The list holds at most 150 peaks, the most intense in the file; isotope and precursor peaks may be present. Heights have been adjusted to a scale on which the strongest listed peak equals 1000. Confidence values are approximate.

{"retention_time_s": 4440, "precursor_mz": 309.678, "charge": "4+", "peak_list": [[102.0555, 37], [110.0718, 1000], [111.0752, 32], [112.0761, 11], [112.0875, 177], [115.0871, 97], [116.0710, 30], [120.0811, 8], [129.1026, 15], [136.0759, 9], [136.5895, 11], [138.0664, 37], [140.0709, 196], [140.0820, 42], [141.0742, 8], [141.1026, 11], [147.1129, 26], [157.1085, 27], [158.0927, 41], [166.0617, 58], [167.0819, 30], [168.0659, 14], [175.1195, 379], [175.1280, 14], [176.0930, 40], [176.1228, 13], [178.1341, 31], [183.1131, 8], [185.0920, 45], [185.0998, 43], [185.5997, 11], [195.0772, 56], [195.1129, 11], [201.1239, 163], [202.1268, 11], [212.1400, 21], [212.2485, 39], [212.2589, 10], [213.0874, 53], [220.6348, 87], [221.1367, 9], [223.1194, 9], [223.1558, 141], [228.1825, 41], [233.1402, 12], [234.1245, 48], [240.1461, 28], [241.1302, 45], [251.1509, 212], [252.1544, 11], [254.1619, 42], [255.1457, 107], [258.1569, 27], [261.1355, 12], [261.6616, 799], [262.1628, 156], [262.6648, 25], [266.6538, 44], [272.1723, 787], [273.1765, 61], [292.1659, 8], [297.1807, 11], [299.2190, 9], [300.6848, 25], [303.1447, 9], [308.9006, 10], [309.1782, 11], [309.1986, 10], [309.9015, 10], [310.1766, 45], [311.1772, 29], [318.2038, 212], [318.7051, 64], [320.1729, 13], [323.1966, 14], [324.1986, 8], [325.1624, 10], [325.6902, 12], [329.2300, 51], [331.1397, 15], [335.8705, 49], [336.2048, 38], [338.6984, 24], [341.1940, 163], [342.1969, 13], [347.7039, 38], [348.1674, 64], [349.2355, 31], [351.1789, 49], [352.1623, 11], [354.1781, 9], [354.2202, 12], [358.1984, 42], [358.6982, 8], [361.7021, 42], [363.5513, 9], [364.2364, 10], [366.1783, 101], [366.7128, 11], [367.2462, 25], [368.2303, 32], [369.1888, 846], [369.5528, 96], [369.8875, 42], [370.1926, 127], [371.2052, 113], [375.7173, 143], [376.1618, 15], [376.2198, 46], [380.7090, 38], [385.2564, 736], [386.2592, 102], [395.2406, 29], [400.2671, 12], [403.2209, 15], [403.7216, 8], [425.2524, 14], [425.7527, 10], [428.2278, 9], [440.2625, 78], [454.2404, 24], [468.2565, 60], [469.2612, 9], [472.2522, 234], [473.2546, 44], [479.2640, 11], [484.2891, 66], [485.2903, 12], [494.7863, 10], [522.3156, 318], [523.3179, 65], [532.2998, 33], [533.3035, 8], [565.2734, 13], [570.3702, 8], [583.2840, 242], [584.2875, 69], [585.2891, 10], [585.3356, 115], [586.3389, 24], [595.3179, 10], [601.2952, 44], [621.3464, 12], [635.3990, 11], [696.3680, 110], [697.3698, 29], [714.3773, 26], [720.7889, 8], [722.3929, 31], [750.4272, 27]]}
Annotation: 175.12 = y1 +R; 272.17 = y2 +P; 136.59 = y2^2+; 385.26 = y3 +L; 522.32 = y4 +H; 261.66 = y4^2+; 635.40 = y5 +L; 318.20 = y5^2+; 750.43 = y6 +D; 375.72 = y6^2+; 425.25 = y7^2+ +V; 335.87 = y8^3+ +R; 252.15 = y8^4+; 369.55 = y9^3+ +T; 601.30 = b5; 714.38 = b6 +L; 157.11 = y1-18; 158.09 = y1-17; 254.16 = y2-18; 255.15 = y2-17; 367.25 = y3-18; 368.23 = y3-17; 366.71 = y6-18^2+; 494.79 = y8-17^2+; 213.09 = b2-18; 369.19 = b3-18; 185.10 = b3-18^2+; 468.26 = b4-18; 583.28 = b5-18; 696.37 = b6-18; 102.06 = a1; 223.16 = int(LH-28); 240.15 = int(TR-18); 251.15 = int(LH); 258.16 = int(TR); 364.24 = int(LHL); 366.18 = int(DLH); 371.21 = int(RVD); 472.25 = int(TRVD); 479.26 = int(DLHL); 484.29 = int(RVDL); 110.07 = H immonium; 112.09 = R-17 immonium; 111.08 = H immonium isotope; 176.12 = y1 isotope; 185.60 = b3-18^2+ isotope; 262.16 = y4^2+ isotope; 262.66 = y4^2+ 2nd isotope; 273.18 = y2 isotope; 318.71 = y5^2+ isotope; 336.20 = y8^3+ isotope; 369.89 = y9^3+ isotope; 370.19 = b3-18 isotope; 376.22 = y6^2+ isotope; 386.26 = y3 isotope; 425.75 = y7^2+ isotope; 469.26 = b4-18 isotope; 473.25 = int(TRVD) isotope; 485.29 = int(RVDL) isotope; 523.32 = y4 isotope; 584.29 = b5-18 isotope; 585.29 = b5-18 2nd isotope; 697.37 = b6-18 isotope
What it could be:
- ETRVDLHLPR	near certain
Elemental formula: C53H90N18O16; Monoisotopic mass: 1234.6782 Da; Matched intensity: 76%; Bond coverage: 9 of 9; Source protein: Serpin B3 (SERPINB3, P29508); Protein positions: 277-286; Precursor neutral mass: 1234.683 Da

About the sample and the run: The specimen is from Homo sapiens. Sample details: material: stimulated saliva; extract: LysC and trypsin digest; method: nano-LC C18 reversed phase, Q Exactive HF, top12 DDA HCD. Peptides were generated by digestion with trypsin. Fragmentation used: HCD.